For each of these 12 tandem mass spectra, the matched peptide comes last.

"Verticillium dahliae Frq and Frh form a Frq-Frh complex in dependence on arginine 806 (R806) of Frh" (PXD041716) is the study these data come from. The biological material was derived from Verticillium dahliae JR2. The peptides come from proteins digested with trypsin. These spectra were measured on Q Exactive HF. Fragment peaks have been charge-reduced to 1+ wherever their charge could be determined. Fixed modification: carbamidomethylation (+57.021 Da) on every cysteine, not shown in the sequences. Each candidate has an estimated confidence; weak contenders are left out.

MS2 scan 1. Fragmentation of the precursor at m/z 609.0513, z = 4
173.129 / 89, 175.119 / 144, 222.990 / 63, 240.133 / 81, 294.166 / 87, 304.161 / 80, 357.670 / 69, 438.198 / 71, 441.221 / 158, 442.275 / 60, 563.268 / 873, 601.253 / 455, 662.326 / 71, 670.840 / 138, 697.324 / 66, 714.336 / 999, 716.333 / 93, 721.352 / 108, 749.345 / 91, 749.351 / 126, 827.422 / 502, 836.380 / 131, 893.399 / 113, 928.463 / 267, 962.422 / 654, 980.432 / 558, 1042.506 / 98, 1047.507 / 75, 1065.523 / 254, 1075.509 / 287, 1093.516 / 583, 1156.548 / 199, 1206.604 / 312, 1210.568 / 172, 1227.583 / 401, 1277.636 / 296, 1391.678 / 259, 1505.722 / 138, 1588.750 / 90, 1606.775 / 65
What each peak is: 175.119 [y1]; 304.161 [y2]; 441.221 [y3]; 601.253 [y4]; 714.336 [y5]; 357.670 [y5++]; 827.422 [y6]; 928.463 [y7]; 1042.506 [y8]; 1156.548 [y9]; 1227.583 [y10]; 670.840 [y11++]; 294.166 [b2]; 563.268 [b5]; 749.345 [b6]; 836.380 [b7]; 893.399 [b8]; 980.432 [b9]; 1093.516 [b10]; 1206.604 [b11]; 1277.636 [b12]; 1391.678 [b13]; 1505.722 [b14]; 1606.775 [b15]; 1065.523 [b19++]; 1210.568 [y10-NH3]; 662.326 [y11-NH3++]; 438.198 [b8-H2O++]; 962.422 [b9-H2O]; 1075.509 [b10-H2O]; 1588.750 [b15-H2O]; 721.352 [a6]
Match: HRGPDWSGSIIANNTILCHER
Est. probability: 0.99
Explained intensity: 93%; Cleavages seen: 17 of 20

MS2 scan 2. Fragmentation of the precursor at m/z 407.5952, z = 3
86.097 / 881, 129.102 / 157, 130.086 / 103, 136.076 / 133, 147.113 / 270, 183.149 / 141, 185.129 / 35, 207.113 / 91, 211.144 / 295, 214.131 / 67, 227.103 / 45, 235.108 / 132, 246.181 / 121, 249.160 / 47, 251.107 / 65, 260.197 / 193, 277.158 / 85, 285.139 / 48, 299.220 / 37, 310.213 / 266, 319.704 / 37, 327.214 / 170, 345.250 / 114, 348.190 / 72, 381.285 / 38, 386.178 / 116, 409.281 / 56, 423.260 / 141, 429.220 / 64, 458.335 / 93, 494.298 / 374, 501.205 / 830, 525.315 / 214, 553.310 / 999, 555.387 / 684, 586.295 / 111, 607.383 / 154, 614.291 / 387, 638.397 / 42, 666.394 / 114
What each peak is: 147.113 [y1]; 246.181 [y2]; 345.250 [y3]; 458.335 [y4]; 555.387 [y5]; 214.131 [b2]; 327.214 [b3]; 553.310 [b5]; 277.158 [b5++]; 666.394 [b6]; 129.102 [y1-H2O]; 130.086 [y1-NH3]; 299.220 [a3]; 525.315 [a5]; 638.397 [a6]; 183.149 [internal-IP-CO]; 211.144 [internal-IP]; 227.103 [internal-PE]; 310.213 [internal-PLV]; 409.281 [internal-PLVV]; 86.097 [immonium L/I]
Match: GRIPEIPLVVK
Est. probability: 0.99
Explained intensity: 62%; Cleavages seen: 8 of 10

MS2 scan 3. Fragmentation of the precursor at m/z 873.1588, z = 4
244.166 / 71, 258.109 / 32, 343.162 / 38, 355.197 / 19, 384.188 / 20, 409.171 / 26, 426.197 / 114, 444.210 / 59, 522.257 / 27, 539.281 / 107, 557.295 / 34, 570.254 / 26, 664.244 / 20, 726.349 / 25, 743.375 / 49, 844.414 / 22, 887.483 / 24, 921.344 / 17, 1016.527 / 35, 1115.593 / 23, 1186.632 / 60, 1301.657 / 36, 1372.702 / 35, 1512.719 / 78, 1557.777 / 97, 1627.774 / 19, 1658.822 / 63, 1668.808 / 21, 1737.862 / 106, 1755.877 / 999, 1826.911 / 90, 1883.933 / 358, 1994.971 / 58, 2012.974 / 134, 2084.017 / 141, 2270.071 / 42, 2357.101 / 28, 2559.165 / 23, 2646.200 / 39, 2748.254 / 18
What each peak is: 244.166 [y2]; 887.483 [y7]; 1016.527 [y8]; 1115.593 [y9]; 1186.632 [y10]; 1301.657 [y11]; 1372.702 [y12]; 1557.777 [y14]; 1658.822 [y15]; 1755.877 [y16]; 1826.911 [y17]; 1883.933 [y18]; 2012.974 [y19]; 2084.017 [y20]; 2270.071 [y22]; 2357.101 [y23]; 2559.165 [y25]; 2646.200 [y26]; 343.162 [b3]; 444.210 [b4]; 557.295 [b5]; 743.375 [b6]; 844.414 [b7]; 355.197 [y3-H2O]; 1737.862 [y16-H2O]; 1994.971 [y19-H2O]; 426.197 [b4-H2O]; 539.281 [b5-H2O]; 726.349 [b6-NH3]; 258.109 [internal-GEA]; 384.188 [internal-PTGQ]; 570.254 [internal-PTGQAD]
Match: DNLTLWTSSDSGEAEGAPTGQADAVEEKKEEPK
Est. probability: 0.99
Explained intensity: 93%; Cleavages seen: 22 of 32

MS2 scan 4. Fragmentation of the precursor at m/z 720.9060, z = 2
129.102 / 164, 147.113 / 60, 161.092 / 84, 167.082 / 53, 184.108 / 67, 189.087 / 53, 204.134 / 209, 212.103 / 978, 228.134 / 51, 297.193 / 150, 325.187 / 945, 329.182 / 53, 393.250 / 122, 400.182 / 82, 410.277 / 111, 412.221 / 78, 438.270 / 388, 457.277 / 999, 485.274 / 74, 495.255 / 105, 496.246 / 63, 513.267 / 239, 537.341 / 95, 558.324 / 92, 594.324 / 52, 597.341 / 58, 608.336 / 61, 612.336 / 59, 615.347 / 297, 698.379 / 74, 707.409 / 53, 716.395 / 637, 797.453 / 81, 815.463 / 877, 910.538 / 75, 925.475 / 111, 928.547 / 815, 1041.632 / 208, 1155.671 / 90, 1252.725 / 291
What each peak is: 147.113 [y1]; 204.134 [y2]; 457.277 [y5]; 558.324 [y6]; 615.347 [y7]; 716.395 [y8]; 815.463 [y9]; 928.547 [y10]; 1041.632 [y11]; 1155.671 [y12]; 1252.725 [y13]; 189.087 [b2]; 400.182 [b4]; 513.267 [b5]; 129.102 [y1-H2O]; 597.341 [y7-H2O]; 698.379 [y8-H2O]; 797.453 [y9-H2O]; 910.538 [y10-H2O]; 495.255 [b5-H2O]; 608.336 [b6-H2O]; 707.409 [b7-H2O]; 161.092 [a2]; 485.274 [a5]; 184.108 [internal-PN-CO]; 212.103 [internal-PN]; 228.134 [internal-NI]; 325.187 [internal-PNI]; 412.221 [internal-SPNI]; 438.270 [internal-PNII]; 537.341 [internal-PNIIV]
Match: TSPNIIVTGTPGVGK
Est. probability: 0.99
Explained intensity: 92%; Cleavages seen: 11 of 14

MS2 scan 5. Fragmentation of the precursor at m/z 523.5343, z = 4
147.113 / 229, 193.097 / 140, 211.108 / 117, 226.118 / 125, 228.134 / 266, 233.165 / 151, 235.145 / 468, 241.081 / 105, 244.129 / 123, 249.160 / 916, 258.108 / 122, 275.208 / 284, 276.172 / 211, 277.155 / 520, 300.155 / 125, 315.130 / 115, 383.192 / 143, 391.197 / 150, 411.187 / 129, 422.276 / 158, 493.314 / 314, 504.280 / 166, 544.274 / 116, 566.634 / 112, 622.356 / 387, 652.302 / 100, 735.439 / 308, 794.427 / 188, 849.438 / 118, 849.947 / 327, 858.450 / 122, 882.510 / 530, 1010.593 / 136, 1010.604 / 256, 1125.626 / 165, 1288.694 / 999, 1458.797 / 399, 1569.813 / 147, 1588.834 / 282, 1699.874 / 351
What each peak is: 147.113 [y1]; 275.208 [y2]; 422.276 [y3]; 493.314 [y4]; 622.356 [y5]; 735.439 [y6]; 882.510 [y7]; 1010.604 [y8]; 1125.626 [y9]; 1288.694 [y10]; 1458.797 [y12]; 794.427 [y13++]; 858.450 [y14++]; 277.155 [b2]; 504.280 [b4]; 849.947 [y14-NH3++]; 249.160 [a2]; 228.134 [internal-VQ]; 244.129 [internal-DK]; 258.108 [internal-QE]; 276.172 [internal-KF]; 300.155 [internal-EGI]; 315.130 [internal-QEG]; 391.197 [internal-YVQ]
Match: IYVQEGIYDKFLEAFKK
Est. probability: 0.99
Explained intensity: 73%; Cleavages seen: 14 of 16

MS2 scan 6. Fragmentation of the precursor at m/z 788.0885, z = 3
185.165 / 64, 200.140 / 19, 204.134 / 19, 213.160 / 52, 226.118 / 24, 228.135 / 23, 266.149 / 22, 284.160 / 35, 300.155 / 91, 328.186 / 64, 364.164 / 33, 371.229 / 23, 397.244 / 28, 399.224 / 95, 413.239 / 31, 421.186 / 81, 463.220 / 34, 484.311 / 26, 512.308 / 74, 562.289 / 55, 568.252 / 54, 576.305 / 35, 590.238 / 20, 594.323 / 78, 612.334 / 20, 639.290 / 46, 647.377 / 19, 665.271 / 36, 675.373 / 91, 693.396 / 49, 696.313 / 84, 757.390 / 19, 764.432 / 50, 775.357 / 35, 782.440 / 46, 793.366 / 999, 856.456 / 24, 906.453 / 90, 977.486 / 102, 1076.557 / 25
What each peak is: 204.134 [y2]; 364.164 [y3]; 421.186 [y4]; 568.252 [y5]; 639.290 [y6]; 696.313 [y7]; 793.366 [y8]; 906.453 [y9]; 977.486 [y10]; 1076.557 [y11]; 213.160 [b2]; 328.186 [b3]; 399.224 [b4]; 512.308 [b5]; 675.373 [b6]; 185.165 [a2]; 371.229 [a4]; 484.311 [a5]; 647.377 [a6]; 226.118 [internal-PGA]; 228.135 [internal-LGG]; 266.149 [internal-PSV-H2O]; 284.160 [internal-PSV]; 300.155 [internal-LDA]; 397.244 [internal-PSVL]; 413.239 [internal-LDAL]; 463.220 [internal-DALY]; 590.238 [internal-PGAFGC]
Match: VLDALYPSVLGGTVAIPGAFGCGK
Est. probability: 0.99
Explained intensity: 83%; Cleavages seen: 15 of 23

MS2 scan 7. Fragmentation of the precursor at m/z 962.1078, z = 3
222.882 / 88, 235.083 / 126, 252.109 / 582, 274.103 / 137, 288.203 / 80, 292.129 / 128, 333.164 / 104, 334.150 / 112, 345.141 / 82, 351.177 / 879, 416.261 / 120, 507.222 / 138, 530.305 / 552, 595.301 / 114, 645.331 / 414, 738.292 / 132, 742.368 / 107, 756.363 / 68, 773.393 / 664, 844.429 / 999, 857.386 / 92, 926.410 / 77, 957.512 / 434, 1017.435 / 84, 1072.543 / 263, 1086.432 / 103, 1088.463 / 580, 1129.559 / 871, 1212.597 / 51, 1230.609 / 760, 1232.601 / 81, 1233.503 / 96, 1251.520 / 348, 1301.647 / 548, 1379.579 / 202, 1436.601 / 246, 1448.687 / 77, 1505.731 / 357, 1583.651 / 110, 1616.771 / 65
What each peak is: 288.203 [y2]; 416.261 [y4]; 530.305 [y5]; 645.331 [y6]; 773.393 [y7]; 844.429 [y8]; 957.512 [y9]; 1072.543 [y10]; 1129.559 [y11]; 1230.609 [y12]; 1301.647 [y13]; 1505.731 [y15]; 252.109 [b2]; 351.177 [b3]; 595.301 [b5]; 742.368 [b6]; 857.386 [b7]; 1017.435 [b8]; 1088.463 [b9]; 1251.520 [b10]; 1379.579 [b11]; 1436.601 [b12]; 756.363 [y7-NH3]; 1212.597 [y12-H2O]; 1616.771 [y16-NH3]; 235.083 [b2-NH3]; 333.164 [b3-H2O]; 334.150 [b3-NH3]; 1233.503 [b10-H2O]; 274.103 [internal-TGD]; 292.129 [internal-YQ]; 345.141 [internal-ATGD]; 507.222 [internal-PFFD]; 738.292 [internal-PFFDCA]
Match: NHVPFFDCAYQGFATGDLAQDNGAIR
Est. probability: 0.99
Explained intensity: 95%; Cleavages seen: 21 of 25

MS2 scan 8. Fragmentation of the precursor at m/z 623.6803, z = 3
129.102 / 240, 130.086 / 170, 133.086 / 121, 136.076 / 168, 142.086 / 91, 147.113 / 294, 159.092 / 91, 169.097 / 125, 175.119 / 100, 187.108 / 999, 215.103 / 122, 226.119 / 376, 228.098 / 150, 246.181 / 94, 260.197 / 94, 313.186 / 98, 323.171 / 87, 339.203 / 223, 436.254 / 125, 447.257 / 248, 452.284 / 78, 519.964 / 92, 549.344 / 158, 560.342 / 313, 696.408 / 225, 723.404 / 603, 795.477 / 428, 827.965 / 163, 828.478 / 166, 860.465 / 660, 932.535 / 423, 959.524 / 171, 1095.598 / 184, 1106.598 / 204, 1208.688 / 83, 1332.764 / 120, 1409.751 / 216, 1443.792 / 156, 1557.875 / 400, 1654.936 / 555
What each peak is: 147.113 [y1]; 246.181 [y2]; 447.257 [y4]; 560.342 [y5]; 723.404 [y6]; 860.465 [y7]; 959.524 [y8]; 1106.598 [y9]; 1332.764 [y11]; 1557.875 [y13]; 519.964 [y13+++]; 1654.936 [y14]; 827.965 [y14++]; 215.103 [b2]; 129.102 [y1-H2O]; 130.086 [y1-NH3]; 1443.792 [y12-NH3]; 187.108 [a2]; 226.119 [internal-PQ]; 323.171 [internal-PPQ]; 339.203 [internal-PQL]; 436.254 [internal-PPQL]; 452.284 [internal-PQLL]; 696.408 [internal-PPQLLF]; 136.076 [immonium Y]
Match: DVPPQLLFVHYLSNVK
Est. probability: 0.99
Explained intensity: 73%; Cleavages seen: 11 of 15

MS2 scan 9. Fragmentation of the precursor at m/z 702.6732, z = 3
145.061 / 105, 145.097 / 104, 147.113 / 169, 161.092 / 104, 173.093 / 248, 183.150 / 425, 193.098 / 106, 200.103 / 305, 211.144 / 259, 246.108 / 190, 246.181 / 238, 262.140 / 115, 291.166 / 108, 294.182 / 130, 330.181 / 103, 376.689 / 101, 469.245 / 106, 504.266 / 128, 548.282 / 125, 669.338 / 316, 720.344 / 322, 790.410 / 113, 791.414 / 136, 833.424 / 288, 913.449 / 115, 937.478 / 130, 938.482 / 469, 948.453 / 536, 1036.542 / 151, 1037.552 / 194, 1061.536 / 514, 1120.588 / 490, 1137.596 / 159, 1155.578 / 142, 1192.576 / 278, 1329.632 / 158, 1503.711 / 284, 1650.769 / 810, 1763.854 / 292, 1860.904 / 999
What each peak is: 147.113 [y1]; 246.181 [y2]; 504.266 [y4]; 720.344 [y6]; 833.424 [y7]; 948.453 [y8]; 1061.536 [y9]; 1192.576 [y10]; 1329.632 [y11]; 1503.711 [y13]; 1650.769 [y14]; 1763.854 [y15]; 1860.904 [y16]; 145.061 [b2]; 246.108 [b3]; 183.150 [internal-PL-CO]; 211.144 [internal-PL]; 669.338 [internal-PLFSSH]
Match: SGTPLFSSHMIDLSEEEVK
Est. probability: 0.99
Explained intensity: 63%; Cleavages seen: 14 of 18

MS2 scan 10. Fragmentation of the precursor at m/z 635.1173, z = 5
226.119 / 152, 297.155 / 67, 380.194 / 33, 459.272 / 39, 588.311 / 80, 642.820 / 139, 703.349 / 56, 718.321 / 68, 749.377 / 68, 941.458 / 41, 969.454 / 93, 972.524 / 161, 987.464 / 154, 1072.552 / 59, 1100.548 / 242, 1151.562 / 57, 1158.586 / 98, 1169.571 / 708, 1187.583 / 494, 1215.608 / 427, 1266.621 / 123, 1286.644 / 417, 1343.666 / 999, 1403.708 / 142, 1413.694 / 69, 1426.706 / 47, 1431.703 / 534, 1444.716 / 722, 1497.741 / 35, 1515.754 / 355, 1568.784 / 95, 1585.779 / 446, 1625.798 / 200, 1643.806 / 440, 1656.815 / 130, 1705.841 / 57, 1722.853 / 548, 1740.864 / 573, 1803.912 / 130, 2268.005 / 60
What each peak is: 459.272 [y5]; 588.311 [y6]; 972.524 [y9]; 1158.586 [y11]; 1215.608 [y12]; 1286.644 [y13]; 1343.666 [y14]; 1444.716 [y15]; 1515.754 [y16]; 1643.806 [y18]; 1740.864 [y19]; 718.321 [b6]; 987.464 [b9]; 1100.548 [b10]; 1187.583 [b11]; 642.820 [b12++]; 1431.703 [b13]; 1585.779 [b15]; 1656.815 [b16]; 1426.706 [y15-H2O]; 1497.741 [y16-H2O]; 749.377 [y16-H2O++]; 1568.784 [y17-H2O]; 1625.798 [y18-H2O]; 1722.853 [y19-H2O]; 969.454 [b9-H2O]; 1169.571 [b11-H2O]; 1266.621 [b12-H2O]; 1413.694 [b13-H2O]; 1072.552 [a10]; 1403.708 [a13]; 226.119 [internal-PGA]; 297.155 [internal-PGAA]
Match: VETHNHPTAISPFPGAATGAGGEIRDEGAVGR
Est. probability: 0.99
Explained intensity: 95%; Cleavages seen: 17 of 31

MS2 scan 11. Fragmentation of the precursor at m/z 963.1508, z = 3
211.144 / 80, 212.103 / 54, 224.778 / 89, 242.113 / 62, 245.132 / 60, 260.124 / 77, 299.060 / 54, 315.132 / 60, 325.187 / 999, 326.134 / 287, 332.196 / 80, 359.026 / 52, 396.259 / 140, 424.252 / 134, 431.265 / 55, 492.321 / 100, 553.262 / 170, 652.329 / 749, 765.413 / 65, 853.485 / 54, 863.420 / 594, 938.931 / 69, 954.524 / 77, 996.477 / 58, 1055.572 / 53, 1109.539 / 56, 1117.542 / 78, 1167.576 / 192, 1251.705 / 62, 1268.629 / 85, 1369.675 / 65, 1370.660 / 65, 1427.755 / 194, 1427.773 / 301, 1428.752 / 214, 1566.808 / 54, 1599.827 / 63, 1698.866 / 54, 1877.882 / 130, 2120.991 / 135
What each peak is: 853.485 [y7]; 954.524 [y8]; 1055.572 [y9]; 1427.773 [y13]; 1599.827 [y15]; 1698.866 [y16]; 315.132 [b3]
Match: DAQTEDVAFLVVGDPFGATTHTDIVLR
Est. probability: 0.90
Explained intensity: 11%; Cleavages seen: 7 of 26

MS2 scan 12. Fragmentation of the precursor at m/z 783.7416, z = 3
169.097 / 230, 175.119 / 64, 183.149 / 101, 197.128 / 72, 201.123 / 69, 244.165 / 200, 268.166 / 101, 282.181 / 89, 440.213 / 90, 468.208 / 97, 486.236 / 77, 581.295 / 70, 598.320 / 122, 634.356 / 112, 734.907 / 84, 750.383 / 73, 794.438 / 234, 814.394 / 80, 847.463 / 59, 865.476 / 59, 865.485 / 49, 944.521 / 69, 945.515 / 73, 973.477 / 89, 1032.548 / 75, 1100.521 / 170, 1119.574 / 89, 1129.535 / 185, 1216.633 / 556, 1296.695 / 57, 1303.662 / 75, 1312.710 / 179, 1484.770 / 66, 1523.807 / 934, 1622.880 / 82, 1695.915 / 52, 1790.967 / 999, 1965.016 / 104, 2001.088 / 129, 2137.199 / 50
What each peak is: 244.165 [y2]; 634.356 [y5]; 1032.548 [y9]; 1119.574 [y10]; 1216.633 [y11]; 1303.662 [y12]; 598.320 [b5]; 468.208 [b4-NH3]; 581.295 [b5-NH3]; 794.438 [b7-H2O]; 865.476 [b8-H2O]
Match: QQDILITAYSPSGNNIYNLPK
Est. probability: 0.90
Explained intensity: 27%; Cleavages seen: 7 of 20